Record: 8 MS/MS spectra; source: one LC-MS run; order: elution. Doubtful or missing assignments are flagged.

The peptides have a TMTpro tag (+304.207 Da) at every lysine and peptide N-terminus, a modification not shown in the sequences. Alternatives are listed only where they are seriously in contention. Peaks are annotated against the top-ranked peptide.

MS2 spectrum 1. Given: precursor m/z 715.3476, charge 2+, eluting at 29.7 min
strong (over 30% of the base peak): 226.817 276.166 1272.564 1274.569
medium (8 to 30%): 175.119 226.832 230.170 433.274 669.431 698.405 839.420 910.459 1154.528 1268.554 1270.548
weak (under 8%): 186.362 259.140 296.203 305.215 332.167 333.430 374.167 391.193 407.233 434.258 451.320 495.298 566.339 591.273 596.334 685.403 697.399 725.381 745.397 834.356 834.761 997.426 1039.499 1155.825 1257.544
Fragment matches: 276.166 (y_2), 1154.528 (b_7), 433.274 (b_1), 175.119 (y_1), 910.459 (b_5), 839.420 (b_4), 259.140 (y_2-NH3), 997.426 (y_8), 391.193 (y_3), 591.273 (y_5), 596.334 (b_2), 725.381 (b_3), 305.215 (whole tag), 1039.499 (b_6), 834.356 (y_7), 374.167 (y_3-NH3)
Candidate sequences:
- QYQ(+0.98)NAEDTR [probable]
- QYQN(+0.98)AEDTR [unlikely]
Observed mass: 1428.681 Da; Order taken from the database: none

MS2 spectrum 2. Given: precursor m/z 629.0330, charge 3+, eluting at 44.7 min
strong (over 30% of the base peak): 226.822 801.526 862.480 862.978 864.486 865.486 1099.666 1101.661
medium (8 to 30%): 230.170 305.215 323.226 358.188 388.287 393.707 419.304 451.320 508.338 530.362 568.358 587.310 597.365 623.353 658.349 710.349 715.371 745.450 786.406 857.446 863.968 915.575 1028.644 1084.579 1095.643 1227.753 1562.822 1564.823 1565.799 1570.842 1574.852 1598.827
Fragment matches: 801.526 (y_4), 857.446 (b_8), 786.406 (b_7), 1227.753 (y_9), 305.215 (whole tag), 715.371 (b_6), 623.353 (prec-NH3+++), 587.310 (b_4), 915.575 (y_5), 1028.644 (y_6), 1084.579 (b_10), 658.349 (b_5)
Candidate sequences:
- GD(-18.01)GAAGAALNPKPR [probable]
Species: Bdellovibrio bacteriovorus; Observed mass: 1884.077 Da; Order taken from the database: G1-A4, P11-R14

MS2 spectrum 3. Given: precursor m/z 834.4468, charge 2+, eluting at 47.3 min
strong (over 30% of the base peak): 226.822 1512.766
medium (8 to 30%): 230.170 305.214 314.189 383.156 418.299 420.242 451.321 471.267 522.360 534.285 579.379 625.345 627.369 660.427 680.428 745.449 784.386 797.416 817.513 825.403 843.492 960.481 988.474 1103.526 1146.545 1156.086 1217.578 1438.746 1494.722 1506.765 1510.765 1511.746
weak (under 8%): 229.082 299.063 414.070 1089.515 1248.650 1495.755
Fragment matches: 451.321 (y_1), 825.403 (b_4), 680.428 (y_4), 420.242 (b_1), 579.379 (y_3), 843.492 (y_5), 960.481 (a_5), 305.214 (whole tag), 522.360 (y_2), 534.285 (b_2), 988.474 (b_5), 1217.578 (b_8), 1146.545 (b_7), 797.416 (a_4), 1089.515 (b_6), 1248.650 (y_8)
Candidate sequences:
- DNTW(+3.99)YTGAK [probable]
Observed mass: 1666.879 Da; Order taken from the database: T3-W4

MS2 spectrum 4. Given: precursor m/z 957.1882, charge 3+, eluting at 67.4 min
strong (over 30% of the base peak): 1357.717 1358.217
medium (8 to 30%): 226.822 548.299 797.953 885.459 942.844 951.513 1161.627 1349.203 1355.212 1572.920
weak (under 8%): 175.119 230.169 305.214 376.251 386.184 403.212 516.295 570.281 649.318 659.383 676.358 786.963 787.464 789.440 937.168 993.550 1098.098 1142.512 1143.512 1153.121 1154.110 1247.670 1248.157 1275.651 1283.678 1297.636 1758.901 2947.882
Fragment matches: 885.459 (y_8), 951.513 (prec-NH3+++), 1161.627 (y_19++), 1572.920 (y_12), 548.299 (b_3), 403.212 (y_3), 787.464 (y_12++ iso1), 1297.636 (b_10), 175.119 (y_1), 1153.121 (y_19-NH3++), 789.440 (b_5), 376.251 (b_1), 786.963 (y_12++), 676.358 (b_4), 659.383 (y_9++), 516.295 (y_4), 305.214 (whole tag), 386.184 (y_3-NH3)
Candidate sequences:
- AGDQIQSGVDAAIKPGNTLPMR + a sodium ion in place of a proton (+21.982 Da) (site open) [possible]
Observed mass: 2868.543 Da

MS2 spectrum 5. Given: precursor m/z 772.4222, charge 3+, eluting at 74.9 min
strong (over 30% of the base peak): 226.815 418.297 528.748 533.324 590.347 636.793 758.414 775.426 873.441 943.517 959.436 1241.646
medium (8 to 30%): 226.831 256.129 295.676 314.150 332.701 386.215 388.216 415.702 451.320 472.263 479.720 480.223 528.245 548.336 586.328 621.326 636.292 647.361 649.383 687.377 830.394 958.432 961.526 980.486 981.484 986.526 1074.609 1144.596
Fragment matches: 1241.646 (y_12), 775.426 (b_5), 943.517 (b_7-H2O), 873.441 (y_8), 418.297 (b_1), 758.414 (y_7), 590.347 (b_3), 533.324 (b_2), 961.526 (b_7), 687.377 (y_6), 1074.609 (b_8), 647.361 (b_4), 621.326 (y_12++), 986.526 (y_9), 586.328 (y_5), 256.129 (internal PGT), 386.215 (y_3), 1144.596 (y_11)
Candidate sequences:
- LN(+0.98)GGQVSLPGTLDATSINPR [confident]
Observed mass: 2314.245 Da; Order taken from the database: V6-S7, G10-T11, S16-I17, N18-R20

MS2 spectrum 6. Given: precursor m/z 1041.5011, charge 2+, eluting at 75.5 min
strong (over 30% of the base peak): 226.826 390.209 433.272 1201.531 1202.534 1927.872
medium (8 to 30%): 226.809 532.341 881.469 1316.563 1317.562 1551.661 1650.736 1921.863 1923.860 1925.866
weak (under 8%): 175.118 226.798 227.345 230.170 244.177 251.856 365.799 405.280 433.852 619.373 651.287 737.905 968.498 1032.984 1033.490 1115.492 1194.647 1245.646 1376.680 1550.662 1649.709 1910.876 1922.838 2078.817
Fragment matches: 1202.534 (y_11 iso1), 390.209 (y_4), 1201.531 (y_11), 433.272 (b_1), 881.469 (b_5), 532.341 (b_2), 1317.562 (y_12 iso1), 1316.563 (y_12), 1033.490 (prec-NH3++ iso1), 1550.662 (y_14), 175.118 (y_1), 619.373 (b_3), 968.498 (b_6), 405.280 (a_1), 1032.984 (prec-NH3++)
Candidate sequences:
- QVSFN(+0.98)SIYMMADSGAR [confident]
Observed mass: 2080.988 Da; Order taken from the database: I7-D12, S13-A15

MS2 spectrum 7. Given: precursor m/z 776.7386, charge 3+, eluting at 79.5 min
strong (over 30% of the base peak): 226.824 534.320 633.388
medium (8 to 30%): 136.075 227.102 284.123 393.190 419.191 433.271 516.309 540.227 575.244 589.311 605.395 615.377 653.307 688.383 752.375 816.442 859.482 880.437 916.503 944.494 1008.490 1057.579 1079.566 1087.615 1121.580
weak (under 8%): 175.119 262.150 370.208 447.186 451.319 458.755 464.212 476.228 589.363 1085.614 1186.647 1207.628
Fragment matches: 633.388 (b_3), 534.320 (b_2), 944.494 (y_8-CH4SO), 284.123 (internal PEG), 916.503 (b_6), 605.395 (a_3), 1057.579 (y_9-CH4SO), 816.442 (y_7-CH4SO), 880.437 (y_7), 575.244 (internal PEGYQ), 136.075 (immonium Y), 433.271 (b_1), 653.307 (y_5), 589.311 (y_5-CH4SO), 615.377 (b_3-H2O), 1079.566 (b_7), 688.383 (y_6-CH4SO), 1008.490 (y_8), 393.190 (y_3), 859.482 (b_5), 516.309 (b_2-H2O), 752.375 (y_6), 227.102 (internal PE), 1121.580 (y_9), 540.227 (y_4), 447.186 (internal PEGY), 476.228 (y_4-CH4SO), 1207.628 (b_8), 175.119 (y_1), 262.150 (y_2), 370.208 (internal QLQ)
Candidate sequences:
- QTVPEGYQLQQVLM(+15.99)MSR [probable]
- QTVPEGYQLQQVLMM(+15.99)SR [unlikely]
Observed mass: 2327.194 Da; Order taken from the database: P4-E5

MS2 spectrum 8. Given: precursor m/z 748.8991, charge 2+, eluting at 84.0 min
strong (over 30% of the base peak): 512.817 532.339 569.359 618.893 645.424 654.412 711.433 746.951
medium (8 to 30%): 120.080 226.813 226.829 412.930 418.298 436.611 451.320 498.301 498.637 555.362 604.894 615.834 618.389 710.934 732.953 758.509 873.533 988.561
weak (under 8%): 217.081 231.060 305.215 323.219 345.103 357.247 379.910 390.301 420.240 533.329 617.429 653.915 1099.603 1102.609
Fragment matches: 645.424 (b_3), 532.339 (b_2), 758.509 (b_4), 418.298 (b_1), 120.080 (immonium F), 988.561 (b_6), 873.533 (b_5), 1102.609 (b_7), 617.429 (a_3), 345.103 (internal DDN), 390.301 (a_1), 305.215 (whole tag)
Candidate sequences:
- INLLDDNQFT [confident]
Observed mass: 1495.784 Da; Order taken from the database: Q8-T10

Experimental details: Digestion protease: trypsin. Analysis was carried out on Orbitrap Fusion Lumos.